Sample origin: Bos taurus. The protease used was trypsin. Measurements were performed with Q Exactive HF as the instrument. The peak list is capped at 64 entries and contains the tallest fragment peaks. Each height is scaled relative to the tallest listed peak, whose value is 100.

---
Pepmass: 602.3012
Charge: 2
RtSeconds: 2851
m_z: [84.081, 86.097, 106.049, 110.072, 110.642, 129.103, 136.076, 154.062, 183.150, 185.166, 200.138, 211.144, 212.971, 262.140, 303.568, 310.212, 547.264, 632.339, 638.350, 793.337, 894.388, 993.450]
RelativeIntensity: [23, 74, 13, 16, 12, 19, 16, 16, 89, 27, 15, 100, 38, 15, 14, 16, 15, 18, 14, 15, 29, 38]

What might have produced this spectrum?
PLVTMDDAVDK [0.99]

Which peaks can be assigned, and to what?
  84.081 immonium K-NH3
  86.097 immonium L/I
  129.103 y1-H2O
  183.150 a2
  211.144 b2
  262.140 y2
  310.212 b3
  547.264 y5
  793.337 y7
  894.388 y8
  993.450 y9

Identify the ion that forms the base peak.
m/z 211.144 is due to b2, that is, the first 2 residues (PL), charge 1+.

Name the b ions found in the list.
b2 and b3.

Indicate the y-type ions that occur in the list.
y2, y5, y7, y8 and y9.